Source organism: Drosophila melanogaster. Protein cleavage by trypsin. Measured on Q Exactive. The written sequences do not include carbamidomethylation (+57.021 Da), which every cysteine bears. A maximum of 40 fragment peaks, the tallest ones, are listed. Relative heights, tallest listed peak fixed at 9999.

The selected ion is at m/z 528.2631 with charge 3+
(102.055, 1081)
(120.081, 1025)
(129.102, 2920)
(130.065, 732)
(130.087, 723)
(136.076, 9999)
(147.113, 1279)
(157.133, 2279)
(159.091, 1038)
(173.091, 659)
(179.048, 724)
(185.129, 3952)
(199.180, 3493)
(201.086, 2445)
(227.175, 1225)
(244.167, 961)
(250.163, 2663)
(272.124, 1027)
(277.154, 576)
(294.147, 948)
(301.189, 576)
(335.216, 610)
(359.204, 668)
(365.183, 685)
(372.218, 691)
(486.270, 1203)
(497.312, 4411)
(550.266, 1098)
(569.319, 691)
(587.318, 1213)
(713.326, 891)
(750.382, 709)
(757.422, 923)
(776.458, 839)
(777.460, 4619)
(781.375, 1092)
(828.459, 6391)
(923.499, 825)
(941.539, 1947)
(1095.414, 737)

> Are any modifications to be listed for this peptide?
Yes. The peptide carries the following: oxidation on M14.

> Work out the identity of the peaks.
y1 147.113
y2 294.147
y3 365.183
y5 550.266
y6 713.326
b2 185.129
b6 569.319
y1-H2O 129.102
y1-NH3 130.087
y3-CH4SO 301.189
a2 157.133
int(AEA) 272.124
immonium E 102.055
immonium Y 136.076

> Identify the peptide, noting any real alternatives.
LALAEAEATYNAAM(ox)K
Assignment confidence: 99%
Runners-up: none close

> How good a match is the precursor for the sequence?
By calculation the m/z is 528.2642, which means an error of -2.1 ppm.